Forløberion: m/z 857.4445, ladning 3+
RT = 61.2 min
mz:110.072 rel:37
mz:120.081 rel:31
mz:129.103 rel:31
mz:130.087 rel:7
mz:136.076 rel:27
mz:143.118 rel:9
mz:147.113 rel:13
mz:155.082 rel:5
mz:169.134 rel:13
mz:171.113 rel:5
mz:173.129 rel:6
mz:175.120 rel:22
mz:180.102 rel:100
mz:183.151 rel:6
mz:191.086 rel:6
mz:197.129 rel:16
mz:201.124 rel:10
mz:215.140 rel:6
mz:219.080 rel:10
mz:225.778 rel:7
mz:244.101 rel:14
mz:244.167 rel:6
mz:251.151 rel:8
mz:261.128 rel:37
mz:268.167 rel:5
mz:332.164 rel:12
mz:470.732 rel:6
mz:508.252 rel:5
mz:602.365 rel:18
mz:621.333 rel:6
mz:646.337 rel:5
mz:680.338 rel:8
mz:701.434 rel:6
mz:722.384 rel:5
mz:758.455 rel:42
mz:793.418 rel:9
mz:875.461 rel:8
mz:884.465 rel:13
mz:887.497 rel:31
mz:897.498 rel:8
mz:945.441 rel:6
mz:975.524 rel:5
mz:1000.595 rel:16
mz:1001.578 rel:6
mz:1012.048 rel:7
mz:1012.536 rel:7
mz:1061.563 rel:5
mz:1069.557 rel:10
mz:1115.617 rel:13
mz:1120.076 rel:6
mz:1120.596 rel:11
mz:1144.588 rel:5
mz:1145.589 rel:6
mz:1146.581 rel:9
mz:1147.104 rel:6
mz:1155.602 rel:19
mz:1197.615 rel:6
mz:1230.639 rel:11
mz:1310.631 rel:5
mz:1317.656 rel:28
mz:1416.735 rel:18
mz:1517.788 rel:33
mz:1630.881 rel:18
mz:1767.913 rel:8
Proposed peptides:
- IM(+15.99)ATN(+0.98)GVVHLTVSDDLEGVSNILR, very likely, 95%
Error: +2.3 ppm; Bonds covered: 16 of 23; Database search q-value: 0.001; Measured neutral mass: 2569.312 Da
Peak identities: 175.120 (y1) | 602.365 (y5) | 701.434 (y6) | 758.455 (y7) | 887.497 (y8) | 1115.617 (y10) | 1230.639 (y11) | 1317.656 (y12) | 1416.735 (y13) | 1517.788 (y14) | 1630.881 (y15) | 1767.913 (y16) | 884.465 (y16++) | 1012.048 (y19++) | 1069.557 (y20++) | 1120.076 (y21++) | 1155.602 (y22++) | 261.128 (b2) | 332.164 (b3) | 470.732 (b9++) | 875.461 (y16-H2O++) | 1147.104 (y22-NH3++) | 197.129 (b2-CH4SO) | 268.167 (b3-CH4SO) | 173.129 (int TV-CO) | 191.086 (int M(+15.99)A-CO) | 201.124 (int TV) | 215.140 (int LT) | 219.080 (int M(+15.99)A) | 251.151 (int HL) | 110.072 (Imm-H)

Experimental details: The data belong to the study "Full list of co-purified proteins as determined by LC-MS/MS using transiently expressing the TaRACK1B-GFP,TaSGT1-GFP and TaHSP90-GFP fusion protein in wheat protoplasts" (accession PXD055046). This sample is of Triticum aestivum origin. Sample details: material: protoplasts; genotype: transient expression of TaSGT1-GFP; treatment: bait TaSGT1-GFP; time: 16 h after transfection; extract: immunoprecipitation eluate. Peptides were produced with trypsin as the protease. Which fragmentation method? HCD.